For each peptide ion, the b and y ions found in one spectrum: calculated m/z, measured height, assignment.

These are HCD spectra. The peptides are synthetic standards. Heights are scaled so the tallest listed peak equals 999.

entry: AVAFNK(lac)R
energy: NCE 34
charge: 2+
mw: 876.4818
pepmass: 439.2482
ms2:
  - [707.383, 999, "y(5)"]
  - [171.113, 385, "b(2)"]
  - [636.346, 341, "y(4)"]
  - [175.119, 279, "y(1)"]
  - [489.278, 245, "y(3)"]
  - [242.150, 60, "b(3)"]
  - [375.235, 46, "y(2)"]
  - [806.452, 23, "y(6)"]
  - [318.677, 22, "y(4) 2+"]

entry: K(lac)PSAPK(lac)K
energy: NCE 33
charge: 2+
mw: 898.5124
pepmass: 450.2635
ms2:
  - [444.282, 999, "y(3)"]
  - [699.404, 787, "y(6)"]
  - [602.351, 448, "y(5)"]
  - [350.205, 440, "y(6) 2+"]
  - [298.176, 429, "b(2)"]
  - [515.319, 200, "y(4)"]
  - [456.245, 125, "b(4)"]
  - [147.113, 115, "y(1)"]
  - [347.229, 96, "y(2)"]
  - [385.208, 64, "b(3)"]
  - [553.298, 55, "b(5)"]

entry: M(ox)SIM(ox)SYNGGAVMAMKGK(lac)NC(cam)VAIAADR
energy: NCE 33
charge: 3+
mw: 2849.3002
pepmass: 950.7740
ms2:
  - [175.119, 999, "y(1)"]
  - [432.220, 621, "y(4)"]
  - [616.341, 352, "y(6)"]
  - [545.304, 248, "y(5)"]
  - [361.183, 159, "y(3)"]
  - [715.410, 159, "y(7)"]

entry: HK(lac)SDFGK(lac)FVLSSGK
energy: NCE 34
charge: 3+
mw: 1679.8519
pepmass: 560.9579
ms2:
  - [737.419, 999, "y(7)"]
  - [491.282, 913, "y(5)"]
  - [378.198, 733, "y(4)"]
  - [590.351, 678, "y(6)"]
  - [338.182, 600, "b(2)"]
  - [944.447, 585, "b(7)"]
  - [291.166, 370, "y(3)"]
  - [540.241, 369, "b(4)"]
  - [744.331, 258, "b(6)"]
  - [204.134, 254, "y(2)"]
  - [1091.516, 226, "b(8)"]
  - [687.310, 186, "b(5)"]
  - [147.113, 116, "y(1)"]
  - [937.535, 84, "y(8)"]
  - [472.727, 72, "b(7) 2+"]
  - [425.214, 70, "b(3)"]
  - [994.557, 51, "y(9)"]
  - [469.271, 36, "y(8) 2+"]
  - [1190.584, 31, "b(9)"]
  - [369.213, 26, "y(7) 2+"]
  - [546.261, 17, "b(8) 2+"]
  - [270.624, 16, "b(4) 2+"]
  - [344.158, 12, "b(5) 2+"]

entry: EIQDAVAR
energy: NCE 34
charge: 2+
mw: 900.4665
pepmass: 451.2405
ms2:
  - [659.347, 999, "y(6)"]
  - [531.289, 991, "y(5)"]
  - [416.262, 757, "y(4)"]
  - [246.156, 459, "y(2)"]
  - [175.119, 347, "y(1)"]
  - [345.224, 297, "y(3)"]
  - [243.134, 47, "b(2)"]
  - [772.431, 22, "y(7)"]
  - [208.634, 14, "y(4) 2+"]
  - [330.177, 9, "y(6) 2+"]
  - [371.193, 5, "b(3)"]
  - [486.219, 3, "b(4)"]
  - [266.148, 3, "y(5) 2+"]
  - [386.719, 2, "y(7) 2+"]

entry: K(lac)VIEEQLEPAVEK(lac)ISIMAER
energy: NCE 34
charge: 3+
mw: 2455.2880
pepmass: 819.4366
ms2:
  - [706.355, 999, "y(6)"]
  - [819.435, 854, "b(13) 2+"]
  - [819.439, 854, "y(7)"]
  - [175.119, 781, "y(1)"]
  - [1148.598, 436, "y(9)"]
  - [1415.756, 405, "y(12)"]
  - [506.239, 379, "y(4)"]
  - [1041.546, 300, "b(8)"]
  - [1041.556, 300, "b(17) 2+"]
  - [1019.555, 297, "y(8)"]
  - [799.420, 290, "b(6)"]
  - [619.323, 268, "y(5)"]
  - [1247.666, 211, "y(10)"]
  - [300.192, 198, "b(2)"]
  - [912.504, 178, "b(7)"]
  - [413.276, 155, "b(3)"]
  - [542.318, 148, "b(4)"]
  - [671.361, 142, "b(5)"]
  - [375.199, 132, "y(3)"]
  - [1318.703, 104, "y(11)"]
  - [304.162, 73, "y(2)"]
  - [1544.799, 44, "y(13)"]
  - [1022.517, 43, "y(17) 2+"]

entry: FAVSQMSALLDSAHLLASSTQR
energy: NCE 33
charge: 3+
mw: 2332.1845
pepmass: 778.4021
ms2:
  - [219.113, 999, "b(2)"]
  - [762.410, 621, "y(7)"]
  - [1285.650, 526, "y(12)"]
  - [835.447, 465, "y(16) 2+"]
  - [1398.734, 445, "y(13)"]
  - [1012.553, 431, "y(9)"]
  - [875.495, 428, "y(8)"]
  - [900.967, 418, "y(17) 2+"]
  - [649.326, 380, "y(6)"]
  - [1008.513, 350, "y(19) 2+"]
  - [1170.623, 329, "y(11)"]
  - [578.289, 210, "y(5)"]
  - [1083.591, 185, "y(10)"]
  - [756.412, 165, "y(14) 2+"]
  - [318.181, 151, "b(3)"]
  - [1511.818, 150, "y(14)"]
  - [791.931, 149, "y(15) 2+"]
  - [175.119, 144, "y(1)"]
  - [699.870, 137, "y(13) 2+"]
  - [643.328, 94, "y(12) 2+"]
  - [1669.887, 93, "y(16)"]
  - [1582.855, 92, "y(15)"]
  - [506.780, 91, "y(9) 2+"]
  - [1058.047, 89, "y(20) 2+"]
  - [585.815, 89, "y(11) 2+"]
  - [491.257, 77, "y(4)"]
  - [965.491, 68, "b(19) 2+"]
  - [964.997, 55, "y(18) 2+"]
  - [405.213, 51, "b(4)"]
  - [404.225, 45, "y(3)"]
  - [1800.927, 41, "y(17)"]
  - [542.299, 39, "y(10) 2+"]
  - [1093.565, 30, "y(21) 2+"]
  - [533.272, 29, "b(5)"]
  - [303.178, 24, "y(2)"]

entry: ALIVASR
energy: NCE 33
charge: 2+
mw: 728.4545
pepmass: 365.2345
ms2:
  - [432.257, 999, "y(4)"]
  - [545.341, 821, "y(5)"]
  - [333.188, 463, "y(3)"]
  - [175.119, 437, "y(1)"]
  - [185.128, 325, "b(2)"]
  - [262.151, 81, "y(2)"]
  - [658.425, 34, "y(6)"]
  - [298.213, 24, "b(3)"]